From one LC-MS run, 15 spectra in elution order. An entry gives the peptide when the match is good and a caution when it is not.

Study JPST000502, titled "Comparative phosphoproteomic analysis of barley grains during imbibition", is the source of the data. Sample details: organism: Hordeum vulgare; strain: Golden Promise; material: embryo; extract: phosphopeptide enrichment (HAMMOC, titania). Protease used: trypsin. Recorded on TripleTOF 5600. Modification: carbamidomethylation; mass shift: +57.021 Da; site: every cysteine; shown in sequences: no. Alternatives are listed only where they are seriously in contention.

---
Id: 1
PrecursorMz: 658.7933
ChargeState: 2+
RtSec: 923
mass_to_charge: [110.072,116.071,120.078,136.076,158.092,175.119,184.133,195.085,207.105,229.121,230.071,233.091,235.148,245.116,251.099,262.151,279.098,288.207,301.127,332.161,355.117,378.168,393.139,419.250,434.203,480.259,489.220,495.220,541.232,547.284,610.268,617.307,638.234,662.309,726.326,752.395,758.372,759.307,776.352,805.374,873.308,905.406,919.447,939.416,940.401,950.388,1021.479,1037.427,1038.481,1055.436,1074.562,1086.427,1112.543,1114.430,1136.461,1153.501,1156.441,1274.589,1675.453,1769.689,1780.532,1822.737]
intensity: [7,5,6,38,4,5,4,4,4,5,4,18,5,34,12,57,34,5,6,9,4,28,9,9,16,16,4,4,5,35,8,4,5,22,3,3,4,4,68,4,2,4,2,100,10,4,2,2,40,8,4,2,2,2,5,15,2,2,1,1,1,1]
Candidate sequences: {"YDVYNDLGDSR": 0.99}
Monoisotopic mass: 1315.5681 Da
Marked peaks:
136.076: Y immonium
158.092: y(1)-NH3
175.119: y(1)
251.099: a(2)
262.151: y(2)
279.098: b(2)
378.168: b(3)
393.139: int YND
434.203: y(4)
541.232: b(4)
547.284: y(5)
662.309: y(6)
776.352: y(7)
939.416: y(8)
940.401: b(8)
1037.427: b(9)-H2O
1038.481: y(9)
1055.436: b(9)
1153.501: y(10)

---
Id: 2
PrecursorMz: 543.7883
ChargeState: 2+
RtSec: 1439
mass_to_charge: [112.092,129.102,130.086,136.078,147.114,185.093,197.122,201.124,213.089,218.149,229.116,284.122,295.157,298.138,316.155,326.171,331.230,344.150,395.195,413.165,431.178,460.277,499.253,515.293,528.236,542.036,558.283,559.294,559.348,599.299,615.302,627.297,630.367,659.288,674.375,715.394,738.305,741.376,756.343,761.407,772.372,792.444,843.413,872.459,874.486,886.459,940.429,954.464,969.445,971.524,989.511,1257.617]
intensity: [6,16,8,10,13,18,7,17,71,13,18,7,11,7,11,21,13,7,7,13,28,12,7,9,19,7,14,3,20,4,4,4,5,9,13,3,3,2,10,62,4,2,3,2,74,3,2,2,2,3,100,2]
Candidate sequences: {"[Gln->pyro-Glu]-QTISDDILAK": 0.99}
Monoisotopic mass: 1085.5605 Da
Marked peaks:
129.102: y(1)-H2O
130.086: y(1)-NH3
147.114: y(1)
185.093: a(2)
201.124: y(2)-NH3
213.089: b(2)
218.149: y(2)
326.171: b(3)
331.230: y(3)
395.195: b(4)-H2O
431.178: int ISDD
528.236: b(5)
559.348: y(5)
674.375: y(6)
756.343: b(7)
761.407: y(7)
874.486: y(8)

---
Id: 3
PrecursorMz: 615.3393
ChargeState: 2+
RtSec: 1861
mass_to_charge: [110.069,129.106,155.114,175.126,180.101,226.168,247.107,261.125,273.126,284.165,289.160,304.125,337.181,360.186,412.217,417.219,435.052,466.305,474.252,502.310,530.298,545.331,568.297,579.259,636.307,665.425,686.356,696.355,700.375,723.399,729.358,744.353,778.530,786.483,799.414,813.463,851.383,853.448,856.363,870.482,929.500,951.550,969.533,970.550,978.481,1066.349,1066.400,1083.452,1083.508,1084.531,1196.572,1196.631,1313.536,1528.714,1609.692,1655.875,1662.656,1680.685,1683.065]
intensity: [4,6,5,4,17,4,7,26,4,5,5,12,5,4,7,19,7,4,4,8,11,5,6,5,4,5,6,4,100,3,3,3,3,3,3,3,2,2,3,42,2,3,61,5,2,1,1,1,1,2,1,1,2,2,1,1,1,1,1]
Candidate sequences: {"IM[Oxidation]VGLPSVQNR": 0.99}
Monoisotopic mass: 1228.6598 Da
Marked peaks:
261.125: b(2)
289.160: y(2)
412.217: int PSVQ
417.219: b(4)
466.305: b(5)-CH4SO
530.298: b(5)
700.375: y(6)
813.463: b(8)
853.448: y(8)-NH3
870.482: y(8)
951.550: y(9)-H2O
969.533: y(9)

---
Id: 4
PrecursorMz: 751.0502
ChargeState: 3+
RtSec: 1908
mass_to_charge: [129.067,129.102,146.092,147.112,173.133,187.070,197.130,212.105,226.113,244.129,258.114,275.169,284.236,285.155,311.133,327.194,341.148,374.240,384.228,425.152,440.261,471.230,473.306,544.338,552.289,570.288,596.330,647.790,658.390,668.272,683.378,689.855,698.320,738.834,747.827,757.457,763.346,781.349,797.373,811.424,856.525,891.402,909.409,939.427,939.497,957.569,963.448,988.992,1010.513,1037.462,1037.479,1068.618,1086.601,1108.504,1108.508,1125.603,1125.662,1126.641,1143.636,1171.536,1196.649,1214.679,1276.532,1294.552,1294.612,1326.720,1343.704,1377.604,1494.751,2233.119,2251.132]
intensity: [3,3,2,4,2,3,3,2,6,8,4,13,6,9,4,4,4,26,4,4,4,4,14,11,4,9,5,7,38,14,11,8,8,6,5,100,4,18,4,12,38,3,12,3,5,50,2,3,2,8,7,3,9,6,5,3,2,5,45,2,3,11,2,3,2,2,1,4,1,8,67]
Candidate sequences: {"DKTGS[Phospho]VLQQAGETVVNAVVGAK": 0.50, "DKT[Phospho]GSVLQQAGETVVNAVVGAK": 0.45}
Localization is not certain.
Marked peaks (first sequence):
129.067: int AG
129.102: y(1)-H2O
147.112: y(1)
187.070: int GE
244.129: b(2)
275.169: y(3)
285.155: int VNA
374.240: y(4)
473.306: y(5)
544.338: y(6)
570.288: b(6)-H3PO4
647.790: b(12)(2+)
658.390: y(7)
668.272: b(6)
683.378: b(7)-H3PO4
698.320: b(13)(2+)
738.834: b(14)-H2O(2+)
757.457: y(8)
763.346: b(7)-H2O
781.349: b(7)
797.373: b(15)(2+)
811.424: b(8)-H3PO4
856.525: y(9)
891.402: b(8)-H2O
909.409: b(8)
939.497: b(9)-H3PO4
957.569: y(10)
988.992: b(19)(2+)
1010.513: b(10)-H3PO4
1037.462: b(9)
1068.618: y(11)-H2O
1086.601: y(11)
1108.504: b(10)
1143.636: y(12)
1196.649: y(13)-H2O
1214.679: y(13)
1276.532: b(12)-H2O
1294.552: b(12)
1377.604: b(13)-H2O
2251.132: p

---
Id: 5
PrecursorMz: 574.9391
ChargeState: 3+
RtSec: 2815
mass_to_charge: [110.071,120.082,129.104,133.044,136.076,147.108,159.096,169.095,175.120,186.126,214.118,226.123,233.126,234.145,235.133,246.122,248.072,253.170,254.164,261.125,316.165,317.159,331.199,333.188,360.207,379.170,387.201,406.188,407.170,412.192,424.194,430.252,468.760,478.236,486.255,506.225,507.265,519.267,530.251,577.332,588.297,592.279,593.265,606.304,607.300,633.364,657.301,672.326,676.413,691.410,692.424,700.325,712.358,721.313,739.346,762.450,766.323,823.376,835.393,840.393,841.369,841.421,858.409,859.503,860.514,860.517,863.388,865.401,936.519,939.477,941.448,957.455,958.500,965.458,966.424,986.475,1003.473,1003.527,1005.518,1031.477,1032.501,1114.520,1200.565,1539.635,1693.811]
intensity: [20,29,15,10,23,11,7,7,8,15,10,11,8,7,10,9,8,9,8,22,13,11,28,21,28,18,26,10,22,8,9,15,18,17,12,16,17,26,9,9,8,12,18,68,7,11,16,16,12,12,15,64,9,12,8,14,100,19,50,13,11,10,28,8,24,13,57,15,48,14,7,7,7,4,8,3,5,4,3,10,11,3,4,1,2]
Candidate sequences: {"QGTHVSFTVCSWTGR": 0.99}
Monoisotopic mass: 1721.7944 Da
Marked peaks:
110.071: H immonium
120.082: F immonium
133.044: C(cam) immonium
175.120: y(1)
316.165: y(3)-NH3
333.188: y(3)
406.188: b(4)-H2O
407.170: b(4)-NH3
424.194: b(4)
519.267: y(4)
588.297: y(5)-H2O
592.279: b(6)-H2O
593.265: b(6)-NH3
606.304: y(5)
739.346: b(7)-H2O
766.323: y(6)
840.393: b(8)-H2O
841.369: b(8)-NH3
858.409: b(8)
865.401: y(7)
939.477: b(9)-H2O
1200.565: y(10)
Apparently also in the isolation window: NVPYVFVPSK/2 at m/z 575.32, with b(2) 214.118, y(2) 234.145, y(3) 331.199, y(5) 577.332, y(8) 936.519, b(9) 1003.527

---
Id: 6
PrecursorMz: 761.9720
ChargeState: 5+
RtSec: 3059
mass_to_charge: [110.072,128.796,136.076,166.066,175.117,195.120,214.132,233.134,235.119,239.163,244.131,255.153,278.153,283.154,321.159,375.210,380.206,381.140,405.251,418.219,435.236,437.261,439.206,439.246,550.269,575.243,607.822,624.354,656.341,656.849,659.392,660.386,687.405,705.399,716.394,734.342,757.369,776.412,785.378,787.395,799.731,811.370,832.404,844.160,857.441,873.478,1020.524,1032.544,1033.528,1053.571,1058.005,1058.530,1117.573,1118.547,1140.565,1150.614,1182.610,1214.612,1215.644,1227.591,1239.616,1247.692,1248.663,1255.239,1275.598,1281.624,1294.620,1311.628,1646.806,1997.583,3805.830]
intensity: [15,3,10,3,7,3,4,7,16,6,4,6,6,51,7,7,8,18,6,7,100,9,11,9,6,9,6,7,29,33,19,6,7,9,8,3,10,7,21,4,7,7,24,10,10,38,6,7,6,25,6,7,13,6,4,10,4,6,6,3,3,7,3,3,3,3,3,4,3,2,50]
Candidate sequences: {"RGS[Phospho]PPPIPHENHM[Oxidation]LPHLHVDHPPPM[Oxidation]PLLDPYR": 0.90}
Monoisotopic mass: 3804.8171 Da
Marked peaks:
110.072: H immonium
136.076: Y immonium
175.117: y(1)
214.132: b(2)
235.119: int PH
283.154: b(3)-H3PO4
321.159: y(2)-NH3
380.206: b(4)-H3PO4
405.251: int PPPI
418.219: y(3)-NH3
435.236: y(3)
439.206: int PPPM[Oxidation]
550.269: y(4)
575.243: b(5)
607.822: y(10)(2+)
656.341: y(11)(2+)
687.405: b(7)-H3PO4
785.378: b(7)
832.404: b(21)(3+)
873.478: y(7)
1020.524: y(8)
1117.573: y(9)
1214.612: y(10)
1247.692: y(11)-CH4SO
3805.830: p

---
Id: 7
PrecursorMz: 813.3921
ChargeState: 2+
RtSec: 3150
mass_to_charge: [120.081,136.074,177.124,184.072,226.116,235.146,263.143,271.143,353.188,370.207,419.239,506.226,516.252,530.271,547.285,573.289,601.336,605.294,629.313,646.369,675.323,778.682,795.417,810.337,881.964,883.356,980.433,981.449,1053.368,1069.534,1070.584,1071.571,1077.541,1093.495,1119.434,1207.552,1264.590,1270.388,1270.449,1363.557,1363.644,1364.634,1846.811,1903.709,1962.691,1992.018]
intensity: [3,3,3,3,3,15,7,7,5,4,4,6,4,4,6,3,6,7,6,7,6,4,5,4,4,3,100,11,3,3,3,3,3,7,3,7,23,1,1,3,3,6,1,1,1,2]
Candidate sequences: {"VYVGNLPYDVDSER": 0.99}
Monoisotopic mass: 1624.7733 Da
Marked peaks:
136.074: Y immonium
235.146: a(2)
263.143: b(2)
271.143: int VGN
506.226: y(4)
516.252: b(5)-NH3
605.294: y(5)
980.433: y(8)
1093.495: y(9)
1207.552: y(10)
1264.590: y(11)
1363.644: y(12)

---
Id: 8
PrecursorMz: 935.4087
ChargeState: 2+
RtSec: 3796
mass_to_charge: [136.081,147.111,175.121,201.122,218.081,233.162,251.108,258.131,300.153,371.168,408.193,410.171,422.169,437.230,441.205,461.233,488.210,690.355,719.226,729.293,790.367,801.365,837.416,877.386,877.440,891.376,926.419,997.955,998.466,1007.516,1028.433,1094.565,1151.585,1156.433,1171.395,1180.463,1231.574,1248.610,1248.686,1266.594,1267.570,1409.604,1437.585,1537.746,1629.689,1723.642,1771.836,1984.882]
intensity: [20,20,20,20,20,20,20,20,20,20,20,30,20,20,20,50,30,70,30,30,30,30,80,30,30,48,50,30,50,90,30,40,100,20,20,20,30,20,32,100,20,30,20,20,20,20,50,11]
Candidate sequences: {"YSS[Phospho]SVDGSGLFSAAGSAAR": 0.45, "YSSS[Phospho]VDGSGLFSAAGSAAR": 0.35, "YS[Phospho]SSVDGSGLFSAAGSAAR": 0.10}
Localization is not certain.
Marked peaks (first sequence):
175.121: y(1)
690.355: y(8)
719.226: b(6)
801.365: y(17)-H2O(2+)
837.416: y(9)
1007.516: y(11)
1094.565: y(12)
1151.585: y(13)
1180.463: b(11)
1248.610: y(14)-H2O
1266.594: y(14)

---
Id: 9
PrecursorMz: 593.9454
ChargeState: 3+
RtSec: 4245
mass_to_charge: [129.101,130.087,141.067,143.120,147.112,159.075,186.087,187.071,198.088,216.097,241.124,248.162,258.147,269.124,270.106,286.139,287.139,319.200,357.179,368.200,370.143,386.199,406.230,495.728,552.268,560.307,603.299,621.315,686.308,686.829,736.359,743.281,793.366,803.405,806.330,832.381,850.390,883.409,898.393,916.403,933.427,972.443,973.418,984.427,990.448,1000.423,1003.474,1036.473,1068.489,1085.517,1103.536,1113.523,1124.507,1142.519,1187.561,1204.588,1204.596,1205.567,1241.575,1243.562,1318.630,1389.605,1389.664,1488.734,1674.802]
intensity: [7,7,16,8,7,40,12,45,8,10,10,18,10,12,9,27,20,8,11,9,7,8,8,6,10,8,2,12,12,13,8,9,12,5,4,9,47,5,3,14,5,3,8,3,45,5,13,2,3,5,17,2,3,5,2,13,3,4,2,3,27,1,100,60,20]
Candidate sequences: {"DAVANTLGMGGDNTNTTK": 0.90}
Monoisotopic mass: 1778.8105 Da
Marked peaks:
129.101: y(1)-H2O
130.087: y(1)-NH3
147.112: y(1)
159.075: a(2)
187.071: b(2)
248.162: y(2)
258.147: a(3)
286.139: b(3)
357.179: b(4)
793.366: y(7)
832.381: y(8)-H2O
850.390: y(8)

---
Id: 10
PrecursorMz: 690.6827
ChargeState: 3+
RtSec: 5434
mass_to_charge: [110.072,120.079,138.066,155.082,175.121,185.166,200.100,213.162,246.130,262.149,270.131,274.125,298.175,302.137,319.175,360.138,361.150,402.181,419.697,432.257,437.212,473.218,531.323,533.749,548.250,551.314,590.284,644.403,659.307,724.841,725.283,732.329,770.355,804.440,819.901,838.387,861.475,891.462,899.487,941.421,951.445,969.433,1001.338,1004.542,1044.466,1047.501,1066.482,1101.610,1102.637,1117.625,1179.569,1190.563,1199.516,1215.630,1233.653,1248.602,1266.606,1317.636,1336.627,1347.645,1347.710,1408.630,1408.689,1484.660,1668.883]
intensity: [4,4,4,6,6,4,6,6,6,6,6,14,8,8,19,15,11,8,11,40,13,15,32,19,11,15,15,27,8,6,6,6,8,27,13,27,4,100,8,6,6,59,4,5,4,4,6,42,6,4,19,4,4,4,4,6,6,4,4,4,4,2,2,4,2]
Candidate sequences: {"LCQAIHDMPISCLVIGSR": 0.99}
Monoisotopic mass: 2069.0220 Da
Marked peaks:
110.072: H immonium
175.121: y(1)
185.166: int LV-CO
213.162: int LV
246.130: a(2)
262.149: y(2)
274.125: b(2)
298.175: int PIS
319.175: y(3)
402.181: b(3)
419.697: b(7)(2+)
432.257: y(4)
437.212: int AIHD
473.218: b(4)
531.323: y(5)
533.749: b(9)(2+)
551.314: y(10)(2+)
590.284: b(10)(2+)
644.403: y(6)
770.355: b(13)(2+)
804.440: y(7)
819.901: b(14)(2+)
838.387: b(7)
891.462: y(8)
969.433: b(8)
1004.542: y(9)
1066.482: b(9)
1101.610: y(10)
1179.569: b(10)
1215.630: y(11)-NH3
1248.602: b(11)-H2O
1266.606: b(11)
1408.630: b(12)-H2O
1668.883: y(15)

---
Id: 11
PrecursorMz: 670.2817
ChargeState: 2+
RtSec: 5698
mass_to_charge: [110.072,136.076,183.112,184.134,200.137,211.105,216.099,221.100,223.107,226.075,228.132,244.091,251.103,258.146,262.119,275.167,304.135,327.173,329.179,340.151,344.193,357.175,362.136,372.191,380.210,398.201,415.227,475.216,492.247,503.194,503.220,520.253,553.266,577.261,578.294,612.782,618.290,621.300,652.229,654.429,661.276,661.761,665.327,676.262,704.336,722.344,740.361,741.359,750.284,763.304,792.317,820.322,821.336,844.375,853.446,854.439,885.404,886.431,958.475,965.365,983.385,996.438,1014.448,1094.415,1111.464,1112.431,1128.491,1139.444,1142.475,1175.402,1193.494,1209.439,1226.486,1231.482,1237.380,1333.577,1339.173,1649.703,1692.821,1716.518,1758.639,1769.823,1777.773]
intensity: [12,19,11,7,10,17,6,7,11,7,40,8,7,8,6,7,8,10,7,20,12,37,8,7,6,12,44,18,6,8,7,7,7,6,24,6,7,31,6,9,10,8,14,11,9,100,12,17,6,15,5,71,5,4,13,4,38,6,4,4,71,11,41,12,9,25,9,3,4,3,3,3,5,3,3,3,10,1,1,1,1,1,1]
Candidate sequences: {"LNEYGSYAS[Phospho]QK": 0.99}
Monoisotopic mass: 1338.5493 Da
Marked peaks:
136.076: Y immonium
200.137: a(2)
211.105: b(2)-NH3
216.099: int NE-CO
223.107: int SY-CO
228.132: b(2)
244.091: int NE
251.103: int SY
258.146: y(2)-NH3
275.167: y(2)
329.179: a(3)
340.151: b(3)-NH3
344.193: y(3)-H3PO4
357.175: b(3)
415.227: y(4)-H3PO4
503.220: b(4)-NH3
577.261: b(5)
578.294: y(5)-H3PO4
621.300: p-H3PO4(2+)
661.276: p-H2O(2+)
661.761: p-NH3(2+)
665.327: y(6)-H3PO4
676.262: y(5)
722.344: y(7)-H3PO4
763.304: y(6)
820.322: y(7)
885.404: y(8)-H3PO4
965.365: y(8)-H2O
983.385: y(8)
1014.448: y(9)-H3PO4
1094.415: y(9)-H2O
1112.431: y(9)
1128.491: y(10)-H3PO4
1209.439: y(10)-NH3
1226.486: y(10)

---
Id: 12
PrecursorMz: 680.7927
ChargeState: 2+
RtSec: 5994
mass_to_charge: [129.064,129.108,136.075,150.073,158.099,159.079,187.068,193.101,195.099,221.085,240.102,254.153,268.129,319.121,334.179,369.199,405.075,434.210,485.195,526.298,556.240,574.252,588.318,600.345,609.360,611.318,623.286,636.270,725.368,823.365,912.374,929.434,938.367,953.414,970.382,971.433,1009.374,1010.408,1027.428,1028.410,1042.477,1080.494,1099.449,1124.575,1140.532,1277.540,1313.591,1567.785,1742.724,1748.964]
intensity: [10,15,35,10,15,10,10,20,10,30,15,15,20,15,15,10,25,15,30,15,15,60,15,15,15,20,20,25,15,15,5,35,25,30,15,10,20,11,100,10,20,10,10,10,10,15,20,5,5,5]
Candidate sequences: {"YGIGS[Phospho]KTPSANDA": 0.80, "YGIGSKT[Phospho]PSANDA": 0.15}
Localization is not certain.
Marked peaks (first sequence):
136.075: Y immonium
159.079: int SA
187.068: y(2)-H2O
193.101: a(2)
319.121: y(3)
334.179: b(3)
556.240: y(6)-H2O
574.252: y(6)
588.318: b(6)-H3PO4
636.270: b(12)(2+)
929.434: y(10)-H3PO4
953.414: b(9)-H2O
970.382: y(9)
971.433: b(9)
1010.408: y(10)-NH3
1027.428: y(10)
1042.477: b(10)

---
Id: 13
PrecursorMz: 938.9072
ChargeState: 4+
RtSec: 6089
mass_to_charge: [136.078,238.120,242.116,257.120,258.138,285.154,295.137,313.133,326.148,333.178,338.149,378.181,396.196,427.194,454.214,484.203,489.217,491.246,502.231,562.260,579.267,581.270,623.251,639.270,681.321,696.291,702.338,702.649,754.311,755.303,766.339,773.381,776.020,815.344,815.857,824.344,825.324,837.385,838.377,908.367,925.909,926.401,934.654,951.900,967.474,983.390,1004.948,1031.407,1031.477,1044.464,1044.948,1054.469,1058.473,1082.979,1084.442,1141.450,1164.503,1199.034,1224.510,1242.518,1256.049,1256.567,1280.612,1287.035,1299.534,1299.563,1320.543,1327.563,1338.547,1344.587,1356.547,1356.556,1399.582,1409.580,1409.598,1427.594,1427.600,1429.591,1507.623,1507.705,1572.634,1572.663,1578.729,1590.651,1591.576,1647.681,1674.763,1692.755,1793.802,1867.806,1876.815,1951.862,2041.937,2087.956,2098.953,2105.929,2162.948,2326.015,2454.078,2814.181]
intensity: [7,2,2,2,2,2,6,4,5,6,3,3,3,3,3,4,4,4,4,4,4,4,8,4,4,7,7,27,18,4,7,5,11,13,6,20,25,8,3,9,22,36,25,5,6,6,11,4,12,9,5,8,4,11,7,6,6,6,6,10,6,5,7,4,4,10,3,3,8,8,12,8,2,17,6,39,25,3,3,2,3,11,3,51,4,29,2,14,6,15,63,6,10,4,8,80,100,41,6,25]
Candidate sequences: {"DNQQHMATGTGTGGAYGPGTGTGGAYGQQGHAGM[Oxidation]AGTGEK": 0.99}
Monoisotopic mass: 3751.5976 Da
Marked peaks:
136.078: Y immonium
333.178: y(3)
491.246: y(5)
623.251: b(5)
702.338: y(8)-CH4SO
702.649: y(23)(3+)
766.339: y(8)
773.381: y(9)-CH4SO
776.020: y(25)(3+)
815.344: b(17)-H2O(2+)
824.344: b(17)(2+)
825.324: b(7)
837.385: y(9)
908.367: b(8)-H2O
925.909: y(20)(2+)
934.654: p-NH3(4+)
951.900: b(20)(2+)
983.390: b(9)
1004.948: y(22)(2+)
1044.464: y(23)-H2O(2+)
1044.948: y(23)-NH3(2+)
1084.442: b(10)
1141.450: b(11)
1199.034: y(26)(2+)
1224.510: b(12)-H2O
1242.518: b(12)
1256.049: y(28)(2+)
1299.534: b(13)
1327.563: y(14)-NH3
1338.547: b(14)-H2O
1344.587: y(14)
1356.556: b(14)
1409.580: b(15)-H2O
1427.600: b(15)
1572.663: b(16)-H2O
1590.651: b(16)
1647.681: b(17)
1692.755: y(18)
1793.802: y(19)
1876.815: p(2+)
1951.862: y(21)
2041.937: y(23)-CH4SO
2087.956: y(23)-H2O
2098.953: y(24)-CH4SO
2105.929: y(23)
2162.948: y(24)
2326.015: y(25)
2454.078: y(27)

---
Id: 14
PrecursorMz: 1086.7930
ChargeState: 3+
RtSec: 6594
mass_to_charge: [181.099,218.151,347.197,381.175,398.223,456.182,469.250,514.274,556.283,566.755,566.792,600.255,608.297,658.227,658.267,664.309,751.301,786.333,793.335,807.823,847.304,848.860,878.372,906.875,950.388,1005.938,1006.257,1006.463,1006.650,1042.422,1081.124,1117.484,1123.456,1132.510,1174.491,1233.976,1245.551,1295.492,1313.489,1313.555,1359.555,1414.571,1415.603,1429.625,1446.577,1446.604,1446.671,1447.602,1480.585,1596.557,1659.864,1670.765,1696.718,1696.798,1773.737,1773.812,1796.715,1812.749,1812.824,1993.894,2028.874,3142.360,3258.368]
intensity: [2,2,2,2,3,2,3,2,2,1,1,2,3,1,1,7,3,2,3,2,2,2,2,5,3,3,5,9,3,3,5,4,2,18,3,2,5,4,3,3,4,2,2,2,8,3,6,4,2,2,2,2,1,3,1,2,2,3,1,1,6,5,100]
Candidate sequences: {"FLHASTDSEEGANSPTEATT[Phospho]PNQESTEEAK": 0.70, "FLHASTDSEEGANSPTEAT[Phospho]TPNQESTEEAK": 0.25}
Localization is not certain.
Marked peaks (first sequence):
218.151: y(2)
347.197: y(3)
398.223: b(3)
469.250: b(4)
556.283: b(5)
566.755: y(10)(2+)
664.309: y(6)
807.823: y(14)(2+)
878.372: b(17)-H2O(2+)
906.875: y(16)(2+)
950.388: y(17)(2+)
1081.124: p-NH3(3+)
1117.484: b(10)
1132.510: y(10)
1174.491: b(11)
1245.551: b(12)
1295.492: y(11)-H2O
1359.555: b(13)
1414.571: y(12)
1446.604: b(14)
1447.602: b(27)-H2O(2+)
1773.737: b(17)
1812.749: y(16)
2028.874: b(20)-H3PO4

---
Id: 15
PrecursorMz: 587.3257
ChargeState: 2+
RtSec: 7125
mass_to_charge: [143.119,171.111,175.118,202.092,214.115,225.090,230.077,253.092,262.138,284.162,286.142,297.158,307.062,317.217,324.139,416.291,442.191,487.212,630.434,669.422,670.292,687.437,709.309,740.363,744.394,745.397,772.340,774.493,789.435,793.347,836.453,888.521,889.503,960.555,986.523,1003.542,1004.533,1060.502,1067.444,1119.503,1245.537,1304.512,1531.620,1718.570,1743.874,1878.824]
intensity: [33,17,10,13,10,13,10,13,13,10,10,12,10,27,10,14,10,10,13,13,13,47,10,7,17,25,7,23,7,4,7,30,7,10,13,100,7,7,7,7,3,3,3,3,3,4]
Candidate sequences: {"AVDNSGTIVGIK": 0.90}
Monoisotopic mass: 1172.6401 Da
Marked peaks:
143.119: a(2)
171.111: b(2)
230.077: int DN
286.142: b(3)
317.217: y(3)
416.291: y(4)
487.212: b(5)
669.422: y(7)-H2O
687.437: y(7)
740.363: b(8)-H2O
888.521: y(9)
986.523: y(10)-NH3
1003.542: y(10)